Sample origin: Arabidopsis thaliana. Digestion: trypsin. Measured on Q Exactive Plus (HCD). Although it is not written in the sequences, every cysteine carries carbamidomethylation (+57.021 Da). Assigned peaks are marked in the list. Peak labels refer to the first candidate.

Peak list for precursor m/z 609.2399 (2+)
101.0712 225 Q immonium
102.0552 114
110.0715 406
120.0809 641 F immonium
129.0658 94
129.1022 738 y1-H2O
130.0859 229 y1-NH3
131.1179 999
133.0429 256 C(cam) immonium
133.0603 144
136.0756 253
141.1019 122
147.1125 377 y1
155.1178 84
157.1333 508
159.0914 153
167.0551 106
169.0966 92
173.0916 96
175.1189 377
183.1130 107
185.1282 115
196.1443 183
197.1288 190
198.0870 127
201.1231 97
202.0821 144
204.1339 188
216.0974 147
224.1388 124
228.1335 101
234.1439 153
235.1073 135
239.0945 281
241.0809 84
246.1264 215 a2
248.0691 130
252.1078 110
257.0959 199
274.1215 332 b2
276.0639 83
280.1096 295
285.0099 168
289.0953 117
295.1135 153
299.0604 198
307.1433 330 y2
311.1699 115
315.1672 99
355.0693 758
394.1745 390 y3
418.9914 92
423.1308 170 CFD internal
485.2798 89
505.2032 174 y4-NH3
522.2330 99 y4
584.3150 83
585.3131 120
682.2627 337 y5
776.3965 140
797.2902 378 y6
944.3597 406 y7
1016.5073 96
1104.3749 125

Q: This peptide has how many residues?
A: A total of 9 residues.

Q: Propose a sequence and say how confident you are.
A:
1. LCFDCQSCK, very strong